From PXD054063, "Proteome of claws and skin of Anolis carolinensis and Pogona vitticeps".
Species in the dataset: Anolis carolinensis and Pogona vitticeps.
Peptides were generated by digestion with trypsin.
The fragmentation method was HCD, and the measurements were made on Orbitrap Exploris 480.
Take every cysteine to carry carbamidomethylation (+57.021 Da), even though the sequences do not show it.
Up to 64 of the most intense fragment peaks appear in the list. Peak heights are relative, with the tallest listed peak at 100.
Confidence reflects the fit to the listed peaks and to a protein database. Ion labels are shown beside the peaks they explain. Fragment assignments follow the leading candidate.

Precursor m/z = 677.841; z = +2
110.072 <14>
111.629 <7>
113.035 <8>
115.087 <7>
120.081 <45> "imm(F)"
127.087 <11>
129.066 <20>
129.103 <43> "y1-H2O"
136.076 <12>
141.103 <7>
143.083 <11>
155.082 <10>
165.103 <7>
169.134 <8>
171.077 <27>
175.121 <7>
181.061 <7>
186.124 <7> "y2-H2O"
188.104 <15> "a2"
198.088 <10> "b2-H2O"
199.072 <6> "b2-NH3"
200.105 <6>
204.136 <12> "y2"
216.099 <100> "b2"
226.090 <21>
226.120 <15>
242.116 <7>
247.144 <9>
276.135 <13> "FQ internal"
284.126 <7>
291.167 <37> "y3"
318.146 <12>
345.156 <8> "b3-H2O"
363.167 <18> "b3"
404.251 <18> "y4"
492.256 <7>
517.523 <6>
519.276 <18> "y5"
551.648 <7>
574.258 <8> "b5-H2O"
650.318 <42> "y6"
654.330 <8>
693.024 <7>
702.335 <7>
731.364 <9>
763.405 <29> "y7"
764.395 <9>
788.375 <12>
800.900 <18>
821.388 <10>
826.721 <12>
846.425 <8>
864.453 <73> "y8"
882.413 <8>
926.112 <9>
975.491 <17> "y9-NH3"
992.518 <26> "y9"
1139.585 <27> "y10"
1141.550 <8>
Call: TNFQTIMDISGK, almost certain, 99%
Chemical formula: C58H95N15O20S; Calculated mass: 1353.6599 Da; Cleavages seen: 9 of 11; Protein match: Alpha-fetoprotein-like (LOC110089939, A0A6J0VBV3); Location: 253-264; Order not shown by the fragments: T1-N2, G11-K12